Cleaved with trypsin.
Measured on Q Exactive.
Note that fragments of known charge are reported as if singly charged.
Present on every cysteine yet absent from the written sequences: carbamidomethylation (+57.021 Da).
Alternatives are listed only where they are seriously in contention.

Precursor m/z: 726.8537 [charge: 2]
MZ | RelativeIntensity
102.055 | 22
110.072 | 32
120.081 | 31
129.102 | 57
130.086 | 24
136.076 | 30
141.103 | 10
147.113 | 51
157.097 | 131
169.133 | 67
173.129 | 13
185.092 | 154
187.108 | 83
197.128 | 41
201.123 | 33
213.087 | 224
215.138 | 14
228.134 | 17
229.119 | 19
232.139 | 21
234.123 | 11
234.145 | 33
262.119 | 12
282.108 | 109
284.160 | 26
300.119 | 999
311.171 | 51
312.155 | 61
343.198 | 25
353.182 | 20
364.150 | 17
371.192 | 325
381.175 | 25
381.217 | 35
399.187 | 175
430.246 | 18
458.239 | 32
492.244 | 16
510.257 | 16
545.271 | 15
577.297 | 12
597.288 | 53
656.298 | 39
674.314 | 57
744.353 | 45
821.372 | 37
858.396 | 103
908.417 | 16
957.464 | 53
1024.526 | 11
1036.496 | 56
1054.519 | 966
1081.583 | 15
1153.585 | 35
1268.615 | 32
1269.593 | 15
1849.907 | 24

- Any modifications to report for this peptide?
  The answer is no.

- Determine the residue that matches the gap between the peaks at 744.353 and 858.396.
  Observed 114.043, residue mass 114.043, matched to asparagine (N).

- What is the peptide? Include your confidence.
  SPDVPVNFSEFSK
Est. probability: 99%

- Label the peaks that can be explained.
  m/z 147.113: y1
m/z 234.145: y2
m/z 381.217: y3
m/z 510.257: y4
m/z 597.288: y5
m/z 744.353: y6
m/z 858.396: y7
m/z 957.464: y8
m/z 1054.519: y9
m/z 1153.585: y10
m/z 577.297: y10²⁺
m/z 1268.615: y11
m/z 185.092: b2
m/z 300.119: b3
m/z 399.187: b4
m/z 129.102: y1-H2O
m/z 130.086: y1-NH3
m/z 492.244: y4-H2O
m/z 282.108: b3-H2O
m/z 381.175: b4-H2O
m/z 157.097: a2
m/z 371.192: a4
m/z 169.133: VP-CO internal
m/z 197.128: VP internal
m/z 213.087: PD internal
m/z 234.123: NF-CO internal
m/z 262.119: NF internal
m/z 311.171: PVN internal
m/z 312.155: PDV internal
m/z 364.150: FSE internal
m/z 458.239: PVNF internal
m/z 545.271: PVNFS internal
m/z 674.314: PVNFSE internal
m/z 102.055: immonium E
m/z 120.081: immonium F

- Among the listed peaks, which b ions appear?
  b2, b3 and b4.

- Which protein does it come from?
  High mobility group protein B2 (hmgb2b, Q66IB6), residues 31 to 43.

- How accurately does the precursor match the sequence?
  The m/z should be 726.8539 in theory, so the error is -0.3 ppm.

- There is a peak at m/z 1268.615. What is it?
  The peak at m/z 1268.615 comes from y11, that is, the last 11 residues (DVPVNFSEFSK), charge 1+.